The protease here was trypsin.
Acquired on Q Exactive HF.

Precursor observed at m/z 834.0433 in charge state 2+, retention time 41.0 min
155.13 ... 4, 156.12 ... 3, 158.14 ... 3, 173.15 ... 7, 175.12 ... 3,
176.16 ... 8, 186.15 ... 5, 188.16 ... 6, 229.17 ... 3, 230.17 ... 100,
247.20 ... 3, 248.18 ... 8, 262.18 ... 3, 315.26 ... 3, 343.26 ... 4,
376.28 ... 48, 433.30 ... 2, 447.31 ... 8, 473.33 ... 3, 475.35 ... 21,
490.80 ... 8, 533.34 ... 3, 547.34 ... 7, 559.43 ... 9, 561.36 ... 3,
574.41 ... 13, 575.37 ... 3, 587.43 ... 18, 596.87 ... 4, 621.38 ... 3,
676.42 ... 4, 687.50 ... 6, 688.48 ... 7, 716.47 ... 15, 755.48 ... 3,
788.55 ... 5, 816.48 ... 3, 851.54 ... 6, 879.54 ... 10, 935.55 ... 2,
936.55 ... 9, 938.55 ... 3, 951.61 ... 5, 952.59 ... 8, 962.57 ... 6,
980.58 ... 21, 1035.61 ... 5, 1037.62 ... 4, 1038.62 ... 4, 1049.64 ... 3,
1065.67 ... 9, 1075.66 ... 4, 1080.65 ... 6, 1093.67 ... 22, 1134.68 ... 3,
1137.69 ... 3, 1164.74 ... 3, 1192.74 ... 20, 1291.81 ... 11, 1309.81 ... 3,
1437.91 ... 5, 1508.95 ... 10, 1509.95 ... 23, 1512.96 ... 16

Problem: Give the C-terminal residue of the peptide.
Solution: Lysine, symbol K.

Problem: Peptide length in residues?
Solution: 8 residues long.

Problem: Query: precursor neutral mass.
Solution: 1666.072 Da, found by subtracting 1.00728 from the m/z and multiplying the difference by 2.

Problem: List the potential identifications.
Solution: {"(tmt)-K(tmt)EYTIVVK(tmt)": 0.99}

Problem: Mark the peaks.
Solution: intact tag (230.17), y1 (376.28), b5 (1093.67), b4 (980.58), y2 (475.35), b6 (1192.74), b1 (587.43), b2 (716.47), y3 (574.41), b7 (1291.81), b3 (879.54), a5 (1065.67), a1 (559.43), b4²⁺ (490.80), a4 (952.59), a2 (688.48), b5²⁺ (547.34), b4-H2O (962.57), a3 (851.54), y4 (687.50), y7 (1080.65), y5 (788.55), y6 (951.61), b6²⁺ (596.87), b5-H2O (1075.66), a6 (1164.74)

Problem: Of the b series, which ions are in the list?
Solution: b1, b2, b3, b4, b5, b6 and b7.

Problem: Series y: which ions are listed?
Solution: y1, y2, y3, y4, y5, y6 and y7.

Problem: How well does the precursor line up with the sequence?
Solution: The deviation from the calculated m/z of 834.0392 is +5.0 ppm.